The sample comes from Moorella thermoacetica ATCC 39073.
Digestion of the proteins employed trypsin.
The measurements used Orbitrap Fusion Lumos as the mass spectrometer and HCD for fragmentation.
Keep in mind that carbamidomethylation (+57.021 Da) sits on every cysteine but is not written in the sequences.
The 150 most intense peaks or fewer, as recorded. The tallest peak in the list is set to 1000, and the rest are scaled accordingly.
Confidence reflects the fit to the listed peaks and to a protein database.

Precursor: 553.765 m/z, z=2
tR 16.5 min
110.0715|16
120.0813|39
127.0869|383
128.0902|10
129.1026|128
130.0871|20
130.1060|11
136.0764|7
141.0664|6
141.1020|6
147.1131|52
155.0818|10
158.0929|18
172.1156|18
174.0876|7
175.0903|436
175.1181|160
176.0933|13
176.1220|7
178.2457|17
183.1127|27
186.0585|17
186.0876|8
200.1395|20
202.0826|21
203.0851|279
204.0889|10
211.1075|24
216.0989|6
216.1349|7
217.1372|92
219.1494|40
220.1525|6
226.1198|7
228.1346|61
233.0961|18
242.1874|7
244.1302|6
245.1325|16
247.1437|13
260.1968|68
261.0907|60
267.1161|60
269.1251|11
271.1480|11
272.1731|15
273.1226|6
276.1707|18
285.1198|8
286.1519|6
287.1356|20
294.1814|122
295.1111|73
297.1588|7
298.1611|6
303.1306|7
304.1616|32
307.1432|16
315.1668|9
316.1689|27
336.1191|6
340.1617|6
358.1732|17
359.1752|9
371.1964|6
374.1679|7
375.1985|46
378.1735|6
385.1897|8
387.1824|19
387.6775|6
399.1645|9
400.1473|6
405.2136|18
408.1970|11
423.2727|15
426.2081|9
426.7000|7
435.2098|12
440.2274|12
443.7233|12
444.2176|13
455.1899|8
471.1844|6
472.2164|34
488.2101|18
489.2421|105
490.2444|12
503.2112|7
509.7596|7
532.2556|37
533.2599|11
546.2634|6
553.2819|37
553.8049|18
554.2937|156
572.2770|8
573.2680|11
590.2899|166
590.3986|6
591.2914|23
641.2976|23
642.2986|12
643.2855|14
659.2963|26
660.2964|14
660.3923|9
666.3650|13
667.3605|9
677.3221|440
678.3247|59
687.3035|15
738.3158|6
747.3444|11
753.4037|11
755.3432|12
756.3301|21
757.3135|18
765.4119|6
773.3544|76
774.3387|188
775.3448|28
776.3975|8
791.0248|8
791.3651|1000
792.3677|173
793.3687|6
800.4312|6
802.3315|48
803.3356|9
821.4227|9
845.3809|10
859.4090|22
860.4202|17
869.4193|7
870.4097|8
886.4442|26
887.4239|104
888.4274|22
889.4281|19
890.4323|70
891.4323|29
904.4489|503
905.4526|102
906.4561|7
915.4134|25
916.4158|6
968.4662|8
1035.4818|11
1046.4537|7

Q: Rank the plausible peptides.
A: AMINSTNAER (99%)

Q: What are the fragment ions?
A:
- 158.0929: y1-NH3
- 174.0876: internal NS-CO
- 175.0903: a2
- 175.1181: y1
- 176.0933: a2 iso1
- 176.1220: y1 iso1
- 186.0876: internal NA
- 200.1395: internal IN-CO
- 202.0826: internal NS
- 203.0851: b2
- 204.0889: b2 iso1
- 216.0989: internal TN
- 217.1372: internal MI-CO
- 228.1346: internal IN
- 245.1325: internal MI
- 285.1198: internal NST-H2O
- 286.1519: y2-H2O
- 287.1356: y2-NH3
- 303.1306: internal NST
- 304.1616: y2
- 315.1668: internal INS
- 316.1689: b3
- 358.1732: y3-NH3
- 359.1752: internal MIN
- 374.1679: internal STNA
- 375.1985: y3
- 387.1824: y7-H2O 2+
- 443.7233: y8-H2O 2+
- 444.2176: y8-NH3 2+
- 472.2164: y4-NH3
- 489.2421: y4
- 490.2444: y4 iso1
- 572.2770: y5-H2O
- 573.2680: y5-NH3
- 590.2899: y5
- 591.2914: y5 iso1
- 677.3221: y6
- 678.3247: y6 iso1
- 773.3544: y7-H2O
- 774.3387: y7-NH3
- 775.3448: y7-NH3 iso1
- 791.3651: y7
- 792.3677: y7 iso1
- 793.3687: y7 iso2
- 886.4442: y8-H2O
- 887.4239: y8-NH3
- 888.4274: y8-NH3 iso1
- 889.4281: y8-NH3 iso2
- 904.4489: y8
- 905.4526: y8 iso1
- 906.4561: y8 iso2
- 1035.4818: y9

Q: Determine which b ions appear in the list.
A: b2 and b3.